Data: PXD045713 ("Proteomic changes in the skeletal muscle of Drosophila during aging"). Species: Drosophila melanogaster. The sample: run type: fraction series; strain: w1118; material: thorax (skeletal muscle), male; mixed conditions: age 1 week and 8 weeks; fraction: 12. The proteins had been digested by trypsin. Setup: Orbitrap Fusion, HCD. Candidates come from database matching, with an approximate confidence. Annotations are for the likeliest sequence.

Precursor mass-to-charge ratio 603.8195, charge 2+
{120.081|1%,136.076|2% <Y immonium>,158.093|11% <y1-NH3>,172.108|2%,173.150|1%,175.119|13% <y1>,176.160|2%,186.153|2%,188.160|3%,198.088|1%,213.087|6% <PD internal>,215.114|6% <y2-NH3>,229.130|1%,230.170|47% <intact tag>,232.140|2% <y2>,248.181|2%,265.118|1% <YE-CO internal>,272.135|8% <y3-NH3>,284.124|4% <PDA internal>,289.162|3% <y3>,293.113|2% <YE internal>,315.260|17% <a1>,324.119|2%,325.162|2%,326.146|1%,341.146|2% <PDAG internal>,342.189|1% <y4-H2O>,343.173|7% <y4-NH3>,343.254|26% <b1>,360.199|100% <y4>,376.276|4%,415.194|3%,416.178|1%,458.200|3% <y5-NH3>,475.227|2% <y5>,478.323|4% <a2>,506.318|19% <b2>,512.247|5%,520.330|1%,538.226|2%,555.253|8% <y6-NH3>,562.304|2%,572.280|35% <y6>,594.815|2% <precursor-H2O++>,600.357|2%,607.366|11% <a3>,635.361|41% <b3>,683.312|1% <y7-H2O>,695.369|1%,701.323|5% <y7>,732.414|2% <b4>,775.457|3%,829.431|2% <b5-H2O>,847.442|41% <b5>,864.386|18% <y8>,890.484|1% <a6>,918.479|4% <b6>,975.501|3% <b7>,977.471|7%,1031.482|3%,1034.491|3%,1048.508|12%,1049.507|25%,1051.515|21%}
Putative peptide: (tmt)-LYEPDAGGR
Posterior probability: 99%
Modifications: a TMT 6/10/11-plex tag on the N-terminus
Chemical formula: C50[13C]4H84N13[15N]O17
Mass error: +0.1 ppm
Cleavages seen: 8 of 8
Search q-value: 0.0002
Protein match: Proteasome subunit alpha type-3 (Prosalpha7, Q9V5C6)
Residues: 58-66
Species: Drosophila melanogaster